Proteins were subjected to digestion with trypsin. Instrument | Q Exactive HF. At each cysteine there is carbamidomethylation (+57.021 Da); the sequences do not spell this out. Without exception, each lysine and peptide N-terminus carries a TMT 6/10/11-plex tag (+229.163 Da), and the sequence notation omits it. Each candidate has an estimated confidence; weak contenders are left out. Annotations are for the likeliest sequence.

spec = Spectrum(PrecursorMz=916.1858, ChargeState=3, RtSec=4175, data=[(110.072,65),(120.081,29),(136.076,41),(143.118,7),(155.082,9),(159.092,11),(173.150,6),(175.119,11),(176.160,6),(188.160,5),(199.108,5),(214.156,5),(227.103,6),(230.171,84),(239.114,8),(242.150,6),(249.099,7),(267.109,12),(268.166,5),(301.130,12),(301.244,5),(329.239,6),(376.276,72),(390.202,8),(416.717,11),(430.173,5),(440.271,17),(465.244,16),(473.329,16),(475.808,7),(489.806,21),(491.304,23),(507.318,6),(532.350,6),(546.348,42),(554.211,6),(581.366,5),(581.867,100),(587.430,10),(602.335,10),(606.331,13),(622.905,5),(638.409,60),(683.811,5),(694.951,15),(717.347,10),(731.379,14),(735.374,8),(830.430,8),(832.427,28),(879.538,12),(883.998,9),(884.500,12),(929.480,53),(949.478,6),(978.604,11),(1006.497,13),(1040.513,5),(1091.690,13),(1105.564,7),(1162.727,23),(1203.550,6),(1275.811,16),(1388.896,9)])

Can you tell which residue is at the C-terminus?
K = lysine.

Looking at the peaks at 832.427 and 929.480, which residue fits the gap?
The difference is 97.053, which corresponds to proline (P), residue mass 97.053.

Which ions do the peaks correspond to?
y1 +K 376.276, y2 +D 491.304, y3 +D 606.331, y4 +E 735.374, y5 +P 832.427, y5(2+) 416.717, y6 +P 929.480, y6(2+) 465.244, b1 +K 587.430, b3 +YE 879.538, b3(2+) 440.271, b4 +V 978.604, b4(2+) 489.806, b5 +L 1091.690, b5(2+) 546.348, b6 +A 1162.727, b6(2+) 581.867, b7 +L 1275.811, b7(2+) 638.409, b8 +L 1388.896, b8(2+) 694.951, y7-H2O 1040.513, int EP-CO 199.108, int EP 227.103, int HE-CO 239.114, int HE-H2O 249.099, int HE 267.109, int YH 301.130, int YHE 430.173, int PPEDD 554.211, imm H 110.072, imm Y 136.076, intact tag 230.171

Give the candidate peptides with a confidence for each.
KYEVLALLYHEPPEDDK - 0.99
Looks chimeric with: VTGDEWGDNYYLVGPYTEQGVR, 3+, precursor 916.44. Ions: y1 175.119, b4 602.335, b5 731.379, y8 949.478, y9 1006.497, y10 1105.564, b9 1203.550